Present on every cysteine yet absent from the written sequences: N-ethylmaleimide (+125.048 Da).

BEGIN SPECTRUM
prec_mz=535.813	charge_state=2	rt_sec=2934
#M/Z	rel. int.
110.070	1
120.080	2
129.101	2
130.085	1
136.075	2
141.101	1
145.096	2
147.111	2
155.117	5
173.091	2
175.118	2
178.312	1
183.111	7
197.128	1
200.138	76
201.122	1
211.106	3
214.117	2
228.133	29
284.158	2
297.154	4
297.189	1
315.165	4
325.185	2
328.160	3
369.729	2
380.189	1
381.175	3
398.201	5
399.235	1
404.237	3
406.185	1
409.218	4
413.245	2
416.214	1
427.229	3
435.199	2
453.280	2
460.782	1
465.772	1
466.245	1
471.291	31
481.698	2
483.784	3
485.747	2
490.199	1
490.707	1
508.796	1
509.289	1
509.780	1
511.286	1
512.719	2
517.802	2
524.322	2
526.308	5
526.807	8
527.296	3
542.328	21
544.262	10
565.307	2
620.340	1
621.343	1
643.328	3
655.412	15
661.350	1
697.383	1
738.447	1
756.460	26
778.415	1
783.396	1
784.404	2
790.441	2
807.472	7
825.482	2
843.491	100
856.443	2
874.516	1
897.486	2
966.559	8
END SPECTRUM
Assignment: NLSTLAPGGLK
Confidence: 0.99
Close rivals: none
PTMs: none
Formula: C47H83N13O15
Share of listed intensity explained: 75%
Bonds covered: 7 of 10
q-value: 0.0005
Precursor neutral mass: 1069.611 Da
Labelled peaks: y1-18 = 129.101, y1-17 = 130.085, y1 = 147.111, int LS-18 = 183.111, a2 = 200.138, int LS = 201.122, b2-17 = 211.106, b2 = 228.133, b3-18 = 297.154, b3 = 315.165, int PGGL = 325.185, y8-18(2+) = 369.729, b4-18 = 398.201, y9-18(2+) = 413.245, b4 = 416.214, y5 = 471.291, b5-18 = 511.286, precursor-18(2+) = 526.807, precursor-17(2+) = 527.296, y6 = 542.328, y7 = 655.412, b7 = 697.383, y8-18 = 738.447, y8 = 756.460, y9-18 = 825.482, y9 = 843.491

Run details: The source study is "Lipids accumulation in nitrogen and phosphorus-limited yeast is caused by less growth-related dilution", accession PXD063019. The study's record names Yarrowia lipolytica and Rhodotorula toruloides. Experimental condition: strain: IFO0880; material: cells; method: label-free data-dependent acquisition, Orbitrap Fusion Lumos. Proteins were subjected to digestion with trypsin. Note that fragmentation was by HCD.